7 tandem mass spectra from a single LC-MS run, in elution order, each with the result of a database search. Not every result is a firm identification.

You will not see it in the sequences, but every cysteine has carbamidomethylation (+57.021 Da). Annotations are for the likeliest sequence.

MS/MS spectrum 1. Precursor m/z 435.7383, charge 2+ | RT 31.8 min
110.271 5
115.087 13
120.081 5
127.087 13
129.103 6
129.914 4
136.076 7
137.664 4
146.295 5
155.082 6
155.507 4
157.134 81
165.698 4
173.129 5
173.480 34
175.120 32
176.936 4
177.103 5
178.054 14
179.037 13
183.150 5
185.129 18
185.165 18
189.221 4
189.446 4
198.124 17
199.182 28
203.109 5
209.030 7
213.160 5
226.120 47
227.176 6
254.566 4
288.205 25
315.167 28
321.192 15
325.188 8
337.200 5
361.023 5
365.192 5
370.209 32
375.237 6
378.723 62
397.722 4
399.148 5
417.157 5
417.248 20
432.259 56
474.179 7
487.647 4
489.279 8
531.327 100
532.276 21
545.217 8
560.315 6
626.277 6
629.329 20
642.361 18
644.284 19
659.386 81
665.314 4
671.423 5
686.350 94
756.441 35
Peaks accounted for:
175.120: y1
288.205: y2
417.248: y3
532.276: y4
629.329: y5
315.167: y5^2
686.350: y6
185.129: b2
321.192: b4-18
157.134: a2
Proposed peptide: ALGPDELR
ID confidence: strong, 95%
Close rivals: n/a

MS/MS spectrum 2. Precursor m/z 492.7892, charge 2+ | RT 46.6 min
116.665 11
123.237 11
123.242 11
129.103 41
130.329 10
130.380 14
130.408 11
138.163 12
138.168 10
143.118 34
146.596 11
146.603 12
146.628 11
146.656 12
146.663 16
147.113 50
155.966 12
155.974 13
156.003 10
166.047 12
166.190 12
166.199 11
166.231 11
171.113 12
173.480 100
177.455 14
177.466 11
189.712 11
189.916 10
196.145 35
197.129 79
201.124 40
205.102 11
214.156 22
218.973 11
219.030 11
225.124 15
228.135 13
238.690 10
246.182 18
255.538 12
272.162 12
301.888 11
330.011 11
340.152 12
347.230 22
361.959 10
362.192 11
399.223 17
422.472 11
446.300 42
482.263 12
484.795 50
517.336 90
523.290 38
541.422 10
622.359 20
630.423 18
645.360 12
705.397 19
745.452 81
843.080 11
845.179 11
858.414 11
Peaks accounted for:
147.113: y1
347.230: y3
446.300: y4
517.336: y5
225.124: b2
340.152: b3
129.103: y1-18
197.129: a2
Proposed peptide: [-17.0265]-QLDKAVLSK
ID confidence: moderate, 65%
Close rivals: something unlisted - very weak, 35%

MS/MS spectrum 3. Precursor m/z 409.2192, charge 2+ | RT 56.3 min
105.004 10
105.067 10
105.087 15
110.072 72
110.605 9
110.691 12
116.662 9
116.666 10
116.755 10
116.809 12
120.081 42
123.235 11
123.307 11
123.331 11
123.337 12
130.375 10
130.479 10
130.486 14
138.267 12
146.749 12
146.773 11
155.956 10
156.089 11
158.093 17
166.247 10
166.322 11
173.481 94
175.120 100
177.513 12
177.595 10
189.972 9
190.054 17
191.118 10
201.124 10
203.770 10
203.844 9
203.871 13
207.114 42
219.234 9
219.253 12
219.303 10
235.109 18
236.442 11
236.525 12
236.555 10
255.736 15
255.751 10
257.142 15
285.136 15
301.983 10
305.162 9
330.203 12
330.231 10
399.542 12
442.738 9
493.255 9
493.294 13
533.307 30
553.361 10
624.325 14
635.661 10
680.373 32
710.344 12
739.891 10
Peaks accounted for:
175.120: y1
533.307: y5
680.373: y6
285.136: b2
158.093: y1-17
257.142: a2
110.072: imm(H)
120.081: imm(F)
Proposed peptide: HFTGLSR
ID confidence: very weak, 25%
Close rivals: something unlisted - moderate, 75%

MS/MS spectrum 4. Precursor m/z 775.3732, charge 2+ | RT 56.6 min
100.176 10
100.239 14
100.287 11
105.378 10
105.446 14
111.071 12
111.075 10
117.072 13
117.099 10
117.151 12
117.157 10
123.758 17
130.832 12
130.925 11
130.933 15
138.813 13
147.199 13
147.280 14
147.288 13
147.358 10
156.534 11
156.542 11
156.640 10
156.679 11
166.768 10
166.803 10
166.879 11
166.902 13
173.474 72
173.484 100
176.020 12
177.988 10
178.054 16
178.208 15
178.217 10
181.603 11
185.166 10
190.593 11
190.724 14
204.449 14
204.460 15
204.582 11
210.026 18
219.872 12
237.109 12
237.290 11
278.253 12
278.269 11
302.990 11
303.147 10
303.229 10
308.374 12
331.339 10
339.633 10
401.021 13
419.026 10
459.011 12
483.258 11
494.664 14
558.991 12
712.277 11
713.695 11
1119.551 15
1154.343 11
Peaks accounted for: none made
Proposed peptide: no reliable match

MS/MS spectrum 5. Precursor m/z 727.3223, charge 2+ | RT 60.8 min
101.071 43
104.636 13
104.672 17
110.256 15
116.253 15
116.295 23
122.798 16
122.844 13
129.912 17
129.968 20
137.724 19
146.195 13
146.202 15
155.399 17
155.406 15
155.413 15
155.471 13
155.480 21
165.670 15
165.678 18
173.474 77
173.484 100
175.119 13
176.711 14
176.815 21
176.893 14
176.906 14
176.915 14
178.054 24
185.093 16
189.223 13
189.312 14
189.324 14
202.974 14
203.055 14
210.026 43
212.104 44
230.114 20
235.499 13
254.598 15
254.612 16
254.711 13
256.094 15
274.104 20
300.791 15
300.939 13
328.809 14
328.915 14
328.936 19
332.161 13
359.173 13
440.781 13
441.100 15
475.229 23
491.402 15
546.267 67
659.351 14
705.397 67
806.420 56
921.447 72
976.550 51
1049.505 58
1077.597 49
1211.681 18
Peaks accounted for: none made
Proposed peptide: no peptide assigned

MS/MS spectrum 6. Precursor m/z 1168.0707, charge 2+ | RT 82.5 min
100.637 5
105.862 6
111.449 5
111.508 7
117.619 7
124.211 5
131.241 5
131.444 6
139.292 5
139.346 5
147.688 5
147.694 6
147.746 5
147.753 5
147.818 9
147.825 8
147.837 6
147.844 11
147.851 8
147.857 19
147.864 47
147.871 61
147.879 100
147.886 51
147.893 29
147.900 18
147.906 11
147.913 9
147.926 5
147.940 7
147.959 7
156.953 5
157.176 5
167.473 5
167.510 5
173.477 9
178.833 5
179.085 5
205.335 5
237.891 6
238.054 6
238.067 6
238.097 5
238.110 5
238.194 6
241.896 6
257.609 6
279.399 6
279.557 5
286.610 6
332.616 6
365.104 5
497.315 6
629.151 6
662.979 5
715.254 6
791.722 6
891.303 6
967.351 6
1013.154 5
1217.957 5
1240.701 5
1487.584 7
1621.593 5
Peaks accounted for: none made
Proposed peptide: unassigned

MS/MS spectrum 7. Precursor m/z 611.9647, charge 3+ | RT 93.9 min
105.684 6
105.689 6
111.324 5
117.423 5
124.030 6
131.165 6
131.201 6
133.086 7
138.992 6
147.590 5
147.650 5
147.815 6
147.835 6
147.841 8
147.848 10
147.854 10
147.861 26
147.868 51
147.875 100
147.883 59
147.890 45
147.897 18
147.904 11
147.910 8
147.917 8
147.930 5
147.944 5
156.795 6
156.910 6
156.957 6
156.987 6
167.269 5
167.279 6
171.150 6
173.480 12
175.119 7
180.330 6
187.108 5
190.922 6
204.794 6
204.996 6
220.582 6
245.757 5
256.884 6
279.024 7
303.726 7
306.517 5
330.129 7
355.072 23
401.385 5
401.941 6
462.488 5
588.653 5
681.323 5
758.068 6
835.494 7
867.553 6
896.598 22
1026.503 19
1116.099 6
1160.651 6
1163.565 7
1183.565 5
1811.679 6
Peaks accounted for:
175.119: y1
1026.503: y9
1163.565: y10
330.129: b3
187.108: a2
Proposed peptide: VDDLDIHSFCSLSVAR
ID confidence: moderate, 70%
Close rivals: something unlisted - very weak, 30%

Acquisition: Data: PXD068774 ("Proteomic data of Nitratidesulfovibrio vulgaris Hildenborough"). This one is from Nitratidesulfovibrio vulgaris str. Hildenborough. The study examines how the sulfonamide antibiotic sulfamethoxazole (SMX) affects the physiology and proteome of the sulfate-reducing bacterium Nitratidesulfovibrio vulgaris Hildenborough, which transforms SMX anaerobically. Triplicate cultures grown on hydrogen plus acetate with sulfate, with or without 100 µM SMX, and SMX cultures grown with lactate and sulfate were harvested in stationary phase for label-free shotgun proteomics. The sample: strain: Hildenborough DSM 644; material: whole cell pellet; treatment: no sulfamethoxazole; dose: 0 µM; medium: hydrogen, acetate, sulfate; time: day 31, late stationary phase; extract: tryptic digest of crude extract. Protein digestion was performed with trypsin. Instrument and fragmentation method: Orbitrap Fusion, HCD.